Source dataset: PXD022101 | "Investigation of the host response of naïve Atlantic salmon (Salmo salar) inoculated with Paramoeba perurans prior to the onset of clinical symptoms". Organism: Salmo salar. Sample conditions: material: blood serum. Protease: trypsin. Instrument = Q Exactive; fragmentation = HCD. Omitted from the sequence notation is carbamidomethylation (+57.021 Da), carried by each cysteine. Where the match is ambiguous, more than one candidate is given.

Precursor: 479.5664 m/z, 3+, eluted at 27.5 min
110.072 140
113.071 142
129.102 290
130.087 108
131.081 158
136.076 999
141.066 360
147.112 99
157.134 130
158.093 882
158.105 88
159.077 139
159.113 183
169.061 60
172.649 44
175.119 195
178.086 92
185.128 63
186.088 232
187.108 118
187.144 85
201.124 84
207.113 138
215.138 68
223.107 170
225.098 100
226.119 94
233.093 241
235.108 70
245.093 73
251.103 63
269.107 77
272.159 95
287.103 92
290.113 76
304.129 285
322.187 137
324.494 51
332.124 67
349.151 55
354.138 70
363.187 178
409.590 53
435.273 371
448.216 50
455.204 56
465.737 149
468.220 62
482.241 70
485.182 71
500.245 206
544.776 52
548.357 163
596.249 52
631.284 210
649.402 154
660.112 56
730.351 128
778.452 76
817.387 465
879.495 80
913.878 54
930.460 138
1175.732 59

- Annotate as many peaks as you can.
  147.112 y1 +K | 363.187 y3 +SE | 500.245 y4 +H | 631.284 y5 +M | 730.351 y6 +V | 817.387 y7 +S | 930.460 y8 +L | 465.737 y8 2+ | 544.776 y10 2+ +SA | 186.088 b2 +NA | 349.151 b3 +Y | 129.102 y1-H2O | 130.087 y1-NH3 | 482.241 y4-H2O | 169.061 b2-NH3 | 332.124 b3-NH3 | 158.093 a2 | 131.081 internal SA-CO | 141.066 internal SA-H2O | 157.134 internal AL-CO | 159.077 internal SA | 159.113 internal SV-CO | 185.128 internal AL | 187.108 internal SV | 201.124 internal LS | 207.113 internal AY-CO | 223.107 internal YS-CO | 225.098 internal HS | 233.093 internal YS-H2O | 235.108 internal AY | 251.103 internal YS | 269.107 internal MH | 272.159 internal SAL | 354.138 internal HSE | 455.204 internal SVMH | 485.182 internal MHSE | 110.072 imm. H | 136.076 imm. Y

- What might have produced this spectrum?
  NAYSALSVMHSEK [very high, 99%]

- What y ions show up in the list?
  y1, y3, y4, y5, y6, y7, y8 and y10.